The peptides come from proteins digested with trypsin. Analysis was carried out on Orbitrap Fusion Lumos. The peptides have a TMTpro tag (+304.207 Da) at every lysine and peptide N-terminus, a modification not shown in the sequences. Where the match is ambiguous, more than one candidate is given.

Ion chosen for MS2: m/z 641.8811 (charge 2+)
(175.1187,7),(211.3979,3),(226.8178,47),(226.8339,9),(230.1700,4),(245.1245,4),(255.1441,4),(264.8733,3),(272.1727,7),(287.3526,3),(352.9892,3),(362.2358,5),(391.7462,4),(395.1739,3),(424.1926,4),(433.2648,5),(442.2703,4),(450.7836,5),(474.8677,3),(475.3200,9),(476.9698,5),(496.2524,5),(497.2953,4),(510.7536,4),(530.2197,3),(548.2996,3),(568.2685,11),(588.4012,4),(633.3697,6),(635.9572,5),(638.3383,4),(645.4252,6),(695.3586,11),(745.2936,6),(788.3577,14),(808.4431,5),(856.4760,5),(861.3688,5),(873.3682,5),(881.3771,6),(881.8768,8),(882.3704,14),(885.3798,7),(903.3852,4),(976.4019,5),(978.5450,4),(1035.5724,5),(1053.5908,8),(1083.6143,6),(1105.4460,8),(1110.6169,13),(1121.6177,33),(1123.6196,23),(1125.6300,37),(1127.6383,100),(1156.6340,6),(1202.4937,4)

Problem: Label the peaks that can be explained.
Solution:
y1 175.12
y2 272.17
y5 638.34
y6 695.36
y7 808.44
b1 362.24
b2 475.32
b3 588.40
b4 645.43
b5²⁺ 391.75
b6²⁺ 442.27
y2-NH3 255.14
b6-H2O²⁺ 433.26
b7-H2O²⁺ 497.30
parent-NH3²⁺ 633.37

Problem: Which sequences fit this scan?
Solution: GLIGHTQPR (secure, 99%)

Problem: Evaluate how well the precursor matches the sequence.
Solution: Calculated m/z 641.8812 implies an error of -0.1 ppm.